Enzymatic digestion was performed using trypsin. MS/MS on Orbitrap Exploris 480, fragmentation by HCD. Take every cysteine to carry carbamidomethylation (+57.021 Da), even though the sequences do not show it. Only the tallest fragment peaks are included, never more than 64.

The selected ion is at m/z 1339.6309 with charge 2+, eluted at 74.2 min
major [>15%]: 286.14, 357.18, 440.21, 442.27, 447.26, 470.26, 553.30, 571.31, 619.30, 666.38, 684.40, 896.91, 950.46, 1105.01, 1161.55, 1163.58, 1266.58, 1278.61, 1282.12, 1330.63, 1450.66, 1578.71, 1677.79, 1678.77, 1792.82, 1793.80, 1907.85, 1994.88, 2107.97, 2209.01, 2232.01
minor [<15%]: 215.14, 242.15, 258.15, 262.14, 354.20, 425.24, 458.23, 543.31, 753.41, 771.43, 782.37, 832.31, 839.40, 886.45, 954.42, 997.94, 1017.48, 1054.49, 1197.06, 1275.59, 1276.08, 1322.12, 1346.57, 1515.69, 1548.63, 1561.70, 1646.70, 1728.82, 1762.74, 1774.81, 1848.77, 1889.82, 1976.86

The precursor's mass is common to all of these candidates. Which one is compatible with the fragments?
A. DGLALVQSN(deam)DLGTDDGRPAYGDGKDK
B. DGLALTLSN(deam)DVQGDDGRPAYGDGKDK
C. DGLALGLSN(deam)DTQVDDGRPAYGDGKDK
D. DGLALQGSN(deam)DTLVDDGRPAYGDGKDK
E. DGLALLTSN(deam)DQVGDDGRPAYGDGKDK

Answer: B

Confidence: 99%
Fragment ions:
- LT internal, 215.14
- GLA internal, 242.15
- a3, 258.15
- y2, 262.14
- b3, 286.14
- b4, 357.18
- a5, 442.27
- y4, 447.26
- b5, 470.26
- a6, 543.31
- b6-H2O, 553.30
- b6, 571.31
- y6, 619.30
- b7-H2O, 666.38
- b7, 684.40
- b8-H2O, 753.41
- b8, 771.43
- y7, 782.37
- y16++, 839.40
- b9, 886.45
- y17++, 896.91
- y9, 950.46
- y18++, 954.42
- y19++, 997.94
- y20++, 1054.49
- y21++, 1105.01
- y22++, 1161.55
- y11, 1163.58
- y23++, 1197.06
- b25++, 1266.58
- y12, 1278.61
- y25++, 1282.12
- parent-H2O++, 1330.63
- y14, 1450.66
- b15, 1515.69
- y15-NH3, 1561.70
- y15, 1578.71
- y16, 1677.79
- b17, 1728.82
- y17-H2O, 1774.81
- y17, 1792.82
- y18-H2O, 1889.82
- y18, 1907.85
- y19-H2O, 1976.86
- y19, 1994.88
- y20, 2107.97
- y21, 2209.01
- b22, 2232.01